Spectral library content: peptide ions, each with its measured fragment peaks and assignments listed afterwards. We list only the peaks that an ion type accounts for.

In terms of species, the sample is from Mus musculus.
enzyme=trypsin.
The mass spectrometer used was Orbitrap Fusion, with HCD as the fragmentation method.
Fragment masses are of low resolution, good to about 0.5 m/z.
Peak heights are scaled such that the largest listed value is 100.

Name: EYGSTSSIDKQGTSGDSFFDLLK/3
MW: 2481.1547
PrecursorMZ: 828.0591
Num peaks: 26
136.21 23 Imm-Y
147.25 17 y1
260.31 17 y2
265.20 83 a2
275.19 39 b2-H2O
293.25 13 b2
373.39 20 y3
419.26 14 b4-H2O
488.38 13 y4
635.44 19 y5
771.76 14 y14^2+
782.57 15 y6
869.54 28 y7
870.57 16 y7 M+1
886.31 26 y16^2+
929.75 39 y17^2+
973.28 65 y18^2+
984.59 15 y8
1023.76 51 y19^2+
1041.53 32 y9
1067.34 23 y20^2+
1095.86 100 y21^2+
1128.61 36 y10
1129.63 21 y10 M+1
1286.68 28 y12
1287.66 21 y12 M+1
Certainty: 99%